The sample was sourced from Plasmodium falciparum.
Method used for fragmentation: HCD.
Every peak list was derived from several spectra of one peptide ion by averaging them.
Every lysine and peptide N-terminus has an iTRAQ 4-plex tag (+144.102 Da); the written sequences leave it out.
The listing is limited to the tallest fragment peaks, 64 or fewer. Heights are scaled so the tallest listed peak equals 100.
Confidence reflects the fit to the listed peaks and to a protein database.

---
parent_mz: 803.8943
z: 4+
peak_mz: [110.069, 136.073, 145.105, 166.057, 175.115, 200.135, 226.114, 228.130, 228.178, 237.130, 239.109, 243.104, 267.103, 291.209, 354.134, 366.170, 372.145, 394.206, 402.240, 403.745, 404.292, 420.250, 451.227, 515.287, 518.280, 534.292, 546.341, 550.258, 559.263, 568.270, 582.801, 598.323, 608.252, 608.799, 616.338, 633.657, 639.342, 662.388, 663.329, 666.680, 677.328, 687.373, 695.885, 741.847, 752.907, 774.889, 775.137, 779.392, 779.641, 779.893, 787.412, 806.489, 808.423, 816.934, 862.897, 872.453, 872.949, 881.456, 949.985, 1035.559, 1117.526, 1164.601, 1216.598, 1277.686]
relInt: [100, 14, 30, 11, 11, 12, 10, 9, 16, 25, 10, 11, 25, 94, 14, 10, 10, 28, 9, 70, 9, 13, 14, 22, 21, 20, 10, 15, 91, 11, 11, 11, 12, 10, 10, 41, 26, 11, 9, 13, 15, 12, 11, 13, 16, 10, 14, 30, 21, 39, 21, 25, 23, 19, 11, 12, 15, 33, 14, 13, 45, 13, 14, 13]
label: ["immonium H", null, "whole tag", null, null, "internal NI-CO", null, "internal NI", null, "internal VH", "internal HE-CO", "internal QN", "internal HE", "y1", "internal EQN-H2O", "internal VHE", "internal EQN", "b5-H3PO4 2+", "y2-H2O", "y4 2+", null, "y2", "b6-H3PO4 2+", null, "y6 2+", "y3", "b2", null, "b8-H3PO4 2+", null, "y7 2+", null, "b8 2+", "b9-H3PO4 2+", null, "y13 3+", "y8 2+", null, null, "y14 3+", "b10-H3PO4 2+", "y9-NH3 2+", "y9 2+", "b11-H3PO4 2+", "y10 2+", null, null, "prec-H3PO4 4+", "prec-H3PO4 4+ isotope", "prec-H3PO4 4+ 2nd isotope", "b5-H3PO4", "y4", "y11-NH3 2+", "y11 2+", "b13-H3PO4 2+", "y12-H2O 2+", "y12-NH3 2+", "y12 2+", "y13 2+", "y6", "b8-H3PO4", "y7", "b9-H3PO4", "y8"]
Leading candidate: KEGS[Phospho]DNTDVHEQNILENDKNEK, 99%
Modified residues: phosphorylation on S4
Molecular formula: C119[13C]12H215N36[15N]4O51P
Calculated monoisotopic mass: 3211.5481 Da
Cleavages seen: 14 of 21
Order not shown by the fragments: K1-E2, G3-D8, N17-D18